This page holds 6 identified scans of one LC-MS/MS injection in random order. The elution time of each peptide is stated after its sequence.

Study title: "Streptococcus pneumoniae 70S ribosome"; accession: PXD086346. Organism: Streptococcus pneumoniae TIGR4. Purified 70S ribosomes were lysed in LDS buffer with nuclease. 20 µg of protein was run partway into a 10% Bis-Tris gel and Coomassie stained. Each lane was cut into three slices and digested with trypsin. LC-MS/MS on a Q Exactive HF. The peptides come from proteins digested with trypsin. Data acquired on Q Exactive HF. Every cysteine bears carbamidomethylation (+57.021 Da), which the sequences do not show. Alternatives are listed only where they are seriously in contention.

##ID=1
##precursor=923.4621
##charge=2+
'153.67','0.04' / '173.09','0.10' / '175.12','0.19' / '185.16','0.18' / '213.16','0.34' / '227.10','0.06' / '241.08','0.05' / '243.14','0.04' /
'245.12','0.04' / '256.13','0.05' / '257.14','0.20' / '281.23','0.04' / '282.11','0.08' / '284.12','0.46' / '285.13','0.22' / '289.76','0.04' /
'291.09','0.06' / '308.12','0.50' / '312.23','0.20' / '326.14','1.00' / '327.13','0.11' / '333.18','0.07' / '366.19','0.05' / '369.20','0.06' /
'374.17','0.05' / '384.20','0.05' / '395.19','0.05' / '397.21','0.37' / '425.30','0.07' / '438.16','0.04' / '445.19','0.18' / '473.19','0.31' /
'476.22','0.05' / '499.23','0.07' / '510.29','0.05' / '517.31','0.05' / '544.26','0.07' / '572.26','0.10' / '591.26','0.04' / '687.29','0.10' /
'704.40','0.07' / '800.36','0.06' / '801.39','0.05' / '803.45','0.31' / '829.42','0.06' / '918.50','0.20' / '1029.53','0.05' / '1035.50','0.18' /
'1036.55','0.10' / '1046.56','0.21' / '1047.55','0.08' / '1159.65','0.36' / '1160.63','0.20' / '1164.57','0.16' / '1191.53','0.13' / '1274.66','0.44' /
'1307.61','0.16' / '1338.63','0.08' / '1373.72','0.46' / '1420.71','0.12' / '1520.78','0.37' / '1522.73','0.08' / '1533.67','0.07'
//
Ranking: {"GMHFVDLQDVSSLLER": 0.99}
Ion assignments:
175.12,y1
704.40,y6
803.45,y7
918.50,y8
1046.56,y9
1159.65,y10
1274.66,y11
1373.72,y12
1520.78,y13
829.42,y14++
473.19,b4
572.26,b5
687.29,b6
800.36,b7
1029.53,y9-NH3
308.12,b3-H2O
384.20,int HFV
499.23,int HFVD
tR = 87.1 min

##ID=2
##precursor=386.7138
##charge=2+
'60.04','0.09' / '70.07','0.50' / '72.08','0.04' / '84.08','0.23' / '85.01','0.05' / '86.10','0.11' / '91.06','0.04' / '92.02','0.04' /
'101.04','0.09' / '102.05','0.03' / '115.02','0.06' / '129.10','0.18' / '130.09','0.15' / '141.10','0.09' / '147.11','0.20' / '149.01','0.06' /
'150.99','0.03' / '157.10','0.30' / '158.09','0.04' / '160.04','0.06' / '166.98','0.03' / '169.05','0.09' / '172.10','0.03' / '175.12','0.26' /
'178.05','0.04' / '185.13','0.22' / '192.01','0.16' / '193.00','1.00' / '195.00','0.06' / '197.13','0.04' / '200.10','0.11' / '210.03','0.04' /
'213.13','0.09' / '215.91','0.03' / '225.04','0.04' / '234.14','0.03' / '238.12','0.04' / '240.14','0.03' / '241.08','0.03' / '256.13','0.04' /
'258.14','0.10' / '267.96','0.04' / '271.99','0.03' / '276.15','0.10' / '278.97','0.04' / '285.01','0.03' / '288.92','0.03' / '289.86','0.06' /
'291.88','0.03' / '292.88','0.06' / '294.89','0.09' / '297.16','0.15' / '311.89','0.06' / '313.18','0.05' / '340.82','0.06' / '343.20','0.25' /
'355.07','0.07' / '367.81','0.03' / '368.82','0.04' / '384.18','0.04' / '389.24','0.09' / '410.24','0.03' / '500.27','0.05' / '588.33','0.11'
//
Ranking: {"SPAQIEK": 0.99}
Ion assignments:
147.11,y1
276.15,y2
389.24,y3
588.33,y5
343.20,y6++
256.13,b3
384.18,b4
129.10,y1-H2O
130.09,y1-NH3
258.14,y2-H2O
500.27,y4-NH3
238.12,b3-H2O
60.04,a1
157.10,a2
70.07,imm(P)
86.10,imm(L/I)
102.05,imm(E)
tR = 13.4 min

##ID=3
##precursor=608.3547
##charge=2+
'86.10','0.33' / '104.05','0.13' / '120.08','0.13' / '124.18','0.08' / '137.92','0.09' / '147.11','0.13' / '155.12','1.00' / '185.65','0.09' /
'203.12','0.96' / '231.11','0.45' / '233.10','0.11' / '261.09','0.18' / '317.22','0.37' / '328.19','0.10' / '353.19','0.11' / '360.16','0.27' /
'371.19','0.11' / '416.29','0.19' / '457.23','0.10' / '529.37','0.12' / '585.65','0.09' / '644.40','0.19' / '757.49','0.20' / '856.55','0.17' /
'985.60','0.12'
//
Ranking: {"VMEVLDLVGLK": 0.99}
Ion assignments:
147.11,y1
317.22,y3
416.29,y4
529.37,y5
644.40,y6
757.49,y7
856.55,y8
985.60,y9
231.11,b2
360.16,b3
203.12,a2
233.10,int ME-CO
261.09,int ME
328.19,int VLD
457.23,int EVLD
86.10,imm(L/I)
104.05,imm(M)
tR = 83.4 min

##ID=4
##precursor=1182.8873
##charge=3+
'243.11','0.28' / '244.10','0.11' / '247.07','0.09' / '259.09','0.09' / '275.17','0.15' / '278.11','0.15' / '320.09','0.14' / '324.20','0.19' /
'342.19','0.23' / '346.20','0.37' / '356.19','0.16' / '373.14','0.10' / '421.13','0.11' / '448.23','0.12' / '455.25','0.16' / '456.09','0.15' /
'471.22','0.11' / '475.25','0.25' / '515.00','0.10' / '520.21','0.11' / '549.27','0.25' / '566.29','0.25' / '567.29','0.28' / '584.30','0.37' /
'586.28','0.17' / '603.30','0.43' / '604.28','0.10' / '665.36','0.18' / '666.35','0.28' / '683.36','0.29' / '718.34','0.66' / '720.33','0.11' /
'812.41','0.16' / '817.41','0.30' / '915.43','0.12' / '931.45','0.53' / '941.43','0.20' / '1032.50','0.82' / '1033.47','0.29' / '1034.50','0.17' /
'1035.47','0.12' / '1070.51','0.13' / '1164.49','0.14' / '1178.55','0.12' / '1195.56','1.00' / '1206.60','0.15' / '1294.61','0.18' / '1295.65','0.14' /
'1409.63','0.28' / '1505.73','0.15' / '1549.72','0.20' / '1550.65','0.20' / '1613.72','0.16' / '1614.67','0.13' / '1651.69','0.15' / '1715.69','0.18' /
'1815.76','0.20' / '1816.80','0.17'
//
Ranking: {"EVINQVEEETGYNLLTTGM(ox)DVYTNVDQEAQK": 0.99}
Ion assignments:
275.17,y2
346.20,y3
475.25,y4
603.30,y5
718.34,y6
817.41,y7
931.45,y8
1032.50,y9
1195.56,y10
1294.61,y11
1409.63,y12
1613.72,y14
584.30,b5
812.41,b7
1070.51,b9
586.28,y5-NH3
1178.55,y10-NH3
1549.72,y14-CH4SO
324.20,b3-H2O
566.29,b5-H2O
567.29,b5-NH3
665.36,b6-H2O
666.35,b6-NH3
243.11,int NQ
278.11,int YN
320.09,int GM(ox)D
356.19,int INQ
373.14,int DQE
471.22,int NQVE
tR = 85.3 min

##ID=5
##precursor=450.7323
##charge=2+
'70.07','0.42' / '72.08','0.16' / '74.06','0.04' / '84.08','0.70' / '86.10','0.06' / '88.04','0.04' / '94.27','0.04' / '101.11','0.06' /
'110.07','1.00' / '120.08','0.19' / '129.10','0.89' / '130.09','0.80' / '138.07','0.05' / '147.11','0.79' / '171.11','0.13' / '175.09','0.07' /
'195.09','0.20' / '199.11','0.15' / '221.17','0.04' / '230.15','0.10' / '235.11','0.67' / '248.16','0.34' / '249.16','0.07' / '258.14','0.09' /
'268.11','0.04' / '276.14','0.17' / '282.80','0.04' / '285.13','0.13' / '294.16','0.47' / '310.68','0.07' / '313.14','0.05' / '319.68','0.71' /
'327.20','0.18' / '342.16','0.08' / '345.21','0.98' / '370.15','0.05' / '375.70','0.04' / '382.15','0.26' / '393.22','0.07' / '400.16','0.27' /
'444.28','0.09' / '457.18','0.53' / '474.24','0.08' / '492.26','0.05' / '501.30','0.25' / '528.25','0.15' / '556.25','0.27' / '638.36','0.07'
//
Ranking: {"DFHGVPTK": 0.99}
Ion assignments:
147.11,y1
248.16,y2
345.21,y3
444.28,y4
501.30,y5
638.36,y6
319.68,y6++
393.22,y7++
400.16,b3
457.18,b4
556.25,b5
129.10,y1-H2O
130.09,y1-NH3
230.15,y2-H2O
327.20,y3-H2O
310.68,y6-H2O++
382.15,b3-H2O
88.04,a1
235.11,a2
171.11,int PT-CO
195.09,int HG
199.11,int PT
285.13,int FH
294.16,int HGV
342.16,int FHG
70.07,imm(P)
72.08,imm(V)
74.06,imm(T)
84.08,imm(K-NH3)
101.11,imm(K)
110.07,imm(H)
120.08,imm(F)
tR = 35.5 min

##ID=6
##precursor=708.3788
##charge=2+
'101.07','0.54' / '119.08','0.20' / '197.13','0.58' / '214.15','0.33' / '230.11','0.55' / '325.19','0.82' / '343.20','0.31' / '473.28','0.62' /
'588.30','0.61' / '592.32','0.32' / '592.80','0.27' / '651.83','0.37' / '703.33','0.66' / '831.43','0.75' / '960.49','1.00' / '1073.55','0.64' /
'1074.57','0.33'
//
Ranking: {"LTQIEKDDINAR": 0.99}
Ion assignments:
473.28,y4
588.30,y5
703.33,y6
831.43,y7
960.49,y8
1073.55,y9
651.83,y11++
343.20,b3
592.80,y10-NH3++
197.13,b2-H2O
325.19,b3-H2O
230.11,int TQ
101.07,imm(Q)
tR = 22.4 min